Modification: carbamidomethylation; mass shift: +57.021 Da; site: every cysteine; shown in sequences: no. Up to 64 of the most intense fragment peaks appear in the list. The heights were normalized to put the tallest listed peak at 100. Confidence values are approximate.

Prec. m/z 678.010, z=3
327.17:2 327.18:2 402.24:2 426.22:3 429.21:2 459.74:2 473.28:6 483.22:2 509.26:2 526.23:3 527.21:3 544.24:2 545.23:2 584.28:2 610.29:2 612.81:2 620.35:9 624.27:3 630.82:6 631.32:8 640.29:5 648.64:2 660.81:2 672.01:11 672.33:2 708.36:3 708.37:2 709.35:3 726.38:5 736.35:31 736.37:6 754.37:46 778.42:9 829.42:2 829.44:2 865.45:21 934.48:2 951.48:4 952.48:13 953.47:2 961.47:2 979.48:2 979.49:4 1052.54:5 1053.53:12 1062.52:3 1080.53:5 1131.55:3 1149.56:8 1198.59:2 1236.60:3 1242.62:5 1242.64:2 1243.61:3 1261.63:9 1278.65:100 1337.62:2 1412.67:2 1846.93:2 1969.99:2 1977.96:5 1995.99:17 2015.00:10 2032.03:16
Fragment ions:
402.24,y3
473.28,y4
620.35,y5
778.42,y7
865.45,y8
952.48,y9
1053.53,y10
1278.65,y12
1846.93,y17
429.21,b4
544.24,b5
754.37,b7
426.22,b8++
979.48,b9
1080.53,b10
584.28,b11++
1412.67,b14
934.48,y9-H2O
1261.63,y12-NH3
630.82,y12-H2O++
631.32,y12-NH3++
526.23,b5-H2O
527.21,b5-NH3
624.27,b6-NH3
736.37,b7-H2O
961.47,b9-H2O
1062.52,b10-H2O
1149.56,b11-H2O
1236.60,b12-H2O
1337.62,b13-H2O
726.38,a7
951.48,a9
1052.54,a10
672.01,prec-H2O+++
672.33,prec-NH3+++
327.17,internal-PQT
Putative peptide: QGDKDPIPQTSSTGFANLR
Conf.: very high
Modified residues: none | Calculated mass: 2031.0021 Da | Backbone bonds with an ion: 12 of 18 | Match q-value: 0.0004 | Protein match: Tail fiber protein (A0A6M4B7C7) | Protein positions: 37-55 | Precursor neutral mass: 2031.008 Da | Cleavage: one end was not made by the enzyme

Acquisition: Cleaved with trypsin. The instrument in this experiment was timsTOF HT.